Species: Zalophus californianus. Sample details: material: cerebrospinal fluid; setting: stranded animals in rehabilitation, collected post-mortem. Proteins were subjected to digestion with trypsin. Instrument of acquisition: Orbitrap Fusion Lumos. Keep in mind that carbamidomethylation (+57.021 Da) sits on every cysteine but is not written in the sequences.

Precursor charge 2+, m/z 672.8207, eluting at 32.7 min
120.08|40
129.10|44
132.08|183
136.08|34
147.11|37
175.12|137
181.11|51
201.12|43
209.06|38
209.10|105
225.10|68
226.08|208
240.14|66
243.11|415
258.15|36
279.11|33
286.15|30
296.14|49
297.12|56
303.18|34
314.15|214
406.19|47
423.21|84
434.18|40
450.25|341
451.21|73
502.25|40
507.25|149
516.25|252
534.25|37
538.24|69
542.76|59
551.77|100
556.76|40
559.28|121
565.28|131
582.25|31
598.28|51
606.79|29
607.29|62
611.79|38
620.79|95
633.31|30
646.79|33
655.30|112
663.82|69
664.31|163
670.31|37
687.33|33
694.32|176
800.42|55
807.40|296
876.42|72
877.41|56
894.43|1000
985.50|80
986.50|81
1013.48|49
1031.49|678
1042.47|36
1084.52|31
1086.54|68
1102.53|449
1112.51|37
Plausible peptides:
* NQAHSLEDFQR | 99%
Monoisotopic mass: 1343.6218 Da; Precursor mass error: +3.7 ppm; Intensity explained: 80%; Cleavages seen: 9 of 10; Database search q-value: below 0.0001; Protein match: 3-hydroxyacyl-CoA dehydrogenase type-2 (HSD17B10, A0A6J2E774); Observed mass: 1343.627 Da
Fragment matches: 175.12 = y1; 303.18 = y2; 450.25 = y3; 565.28 = y4; 694.32 = y5; 807.40 = y6; 894.43 = y7; 1031.49 = y8; 516.25 = y8^2+; 1102.53 = y9; 551.77 = y9^2+; 243.11 = b2; 314.15 = b3; 451.21 = b4; 538.24 = b5; 1042.47 = b9; 876.42 = y7-H2O; 877.41 = y7-NH3; 1013.48 = y8-H2O; 507.25 = y8-H2O^2+; 1084.52 = y9-H2O; 542.76 = y9-H2O^2+; 606.79 = y10-H2O^2+; 607.29 = y10-NH3^2+; 225.10 = b2-H2O; 226.08 = b2-NH3; 296.14 = b3-H2O; 297.12 = b3-NH3; 434.18 = b4-NH3; 633.31 = b6-H2O; 286.15 = a3; 423.21 = a4; 663.82 = p-H2O^2+; 664.31 = p-NH3^2+; 181.11 = int AH-CO; 201.12 = int SL; 209.10 = int AH; 120.08 = imm F
Another precursor seems to contribute: GTVTGQLQGPEEK, charge 2, m/z 672.35; its peaks: 147.11 = y1; 258.15 = b3; 502.25 = y4; 559.28 = y5; 687.33 = y6; 800.42 = y7; 985.50 = y9